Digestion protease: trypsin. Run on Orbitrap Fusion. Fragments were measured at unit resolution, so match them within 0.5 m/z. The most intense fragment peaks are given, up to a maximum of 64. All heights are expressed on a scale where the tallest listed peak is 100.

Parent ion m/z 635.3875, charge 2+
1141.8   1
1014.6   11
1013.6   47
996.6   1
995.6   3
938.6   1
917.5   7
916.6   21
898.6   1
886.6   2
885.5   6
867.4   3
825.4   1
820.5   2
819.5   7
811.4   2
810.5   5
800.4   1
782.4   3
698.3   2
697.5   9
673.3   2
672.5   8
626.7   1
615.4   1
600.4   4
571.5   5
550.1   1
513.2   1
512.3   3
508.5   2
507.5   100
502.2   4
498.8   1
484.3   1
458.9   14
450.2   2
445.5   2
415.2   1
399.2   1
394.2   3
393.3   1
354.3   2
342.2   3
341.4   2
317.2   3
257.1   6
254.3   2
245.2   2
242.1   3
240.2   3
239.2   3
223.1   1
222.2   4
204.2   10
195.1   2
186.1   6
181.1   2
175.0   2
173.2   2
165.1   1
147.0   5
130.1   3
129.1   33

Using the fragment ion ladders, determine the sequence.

The uncharged mass of the precursor at m/z 635.3875 (2+) is 1268.760 Da.

Here is the y series, read from the C-terminus and starting from water plus a proton (19.018):
y1 147.0: +128.0 = K/Q
y2 204.2: +57.2 = G
y3 317.2: +113.0 = L/I
y5 502.2: +185.0 = possibly A + N, or G + K/Q
y7 672.5: +170.3 = possibly A + V, or G + L/I
y8 819.5: +147.0 = F
y9 916.6: +97.1 = P
y10 1013.6: +97.0 = P
From the last y ion to the intact peptide (MH+): 256.2 = perhaps K/Q + K/Q

Start at 1.007 (a proton) and follow the b series from the N-terminus:
b2 257.1: +256.1 = perhaps K/Q + K/Q
b3 354.3: +97.2 = P

The steps fix [gap 256.1]PPF[gap 170.3][gap 185.0]LG(K/Q), where a mass stands for residues that they leave open. Mass does not tell L from I, so L stands for either.

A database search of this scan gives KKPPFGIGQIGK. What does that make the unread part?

The gap of 256.1 is KK, calculated 256.190.
The gap of 170.3 is GI, calculated 170.106.
The gap of 185.0 is GQ, calculated 185.080.
Total: 1268.760 Da calculated, 1268.760 Da from the precursor.

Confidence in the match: confident
What each peak is:
| m/z | ion |
|---|---|
| 507.5 | y10++ |
| 1013.6 | y10 |
| 129.1 | y1-H2O |
| 916.6 | y9 |
| 458.9 | y9++ |
| 1014.6 | y10 iso1 |
| 204.2 | y2 |
| 672.5 | y7 |
| 819.5 | y8 |
| 917.5 | y9 iso1 |
| 257.1 | b2 |
| 186.1 | y2-H2O |
| 147.0 | y1 |
| 571.5 | y11++ |
| 502.2 | y5 |
| 240.2 | b2-NH3 |
| 239.2 | b2-H2O |
| 317.2 | y3 |
| 995.6 | y10-H2O |
| 354.3 | b3 |
| 820.5 | y8 iso1 |